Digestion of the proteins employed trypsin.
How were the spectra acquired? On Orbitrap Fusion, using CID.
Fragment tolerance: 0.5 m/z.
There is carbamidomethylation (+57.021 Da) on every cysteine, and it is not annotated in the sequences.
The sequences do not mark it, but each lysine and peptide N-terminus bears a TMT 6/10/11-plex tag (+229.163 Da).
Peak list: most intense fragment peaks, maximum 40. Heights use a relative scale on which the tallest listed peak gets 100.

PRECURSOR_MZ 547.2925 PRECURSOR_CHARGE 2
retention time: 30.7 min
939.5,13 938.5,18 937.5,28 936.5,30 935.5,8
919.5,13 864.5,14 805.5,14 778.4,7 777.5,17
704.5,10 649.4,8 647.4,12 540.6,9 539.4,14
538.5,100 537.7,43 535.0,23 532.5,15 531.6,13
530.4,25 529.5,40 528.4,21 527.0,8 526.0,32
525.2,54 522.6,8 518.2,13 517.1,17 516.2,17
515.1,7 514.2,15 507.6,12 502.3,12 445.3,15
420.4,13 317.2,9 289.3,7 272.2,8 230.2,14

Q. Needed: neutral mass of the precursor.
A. The neutral mass is 1092.570 Da, from (m/z − 1.00728) × 2.

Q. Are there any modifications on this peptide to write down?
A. No.

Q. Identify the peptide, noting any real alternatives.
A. SGATTGTGGR
Confidence: 99%

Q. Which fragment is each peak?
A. y3-NH3 272.2, b1 317.2, b3 445.3, b4-H2O 528.4, prec-H2O²⁺ 538.5, b5 647.4, y7 649.4, b6 704.5, y9 777.5, y9+i 778.4, b7 805.5, b9 919.5

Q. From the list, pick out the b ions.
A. b1, b3, b5, b6, b7 and b9.

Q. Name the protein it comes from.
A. Phosphoribosylformylglycinamidine synthase (PFAS, O15067), residues 321 to 330.

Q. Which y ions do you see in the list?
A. y7 and y9.

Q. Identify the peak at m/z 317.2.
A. It is b1 at m/z 317.2: the first residue (S), charge 1+.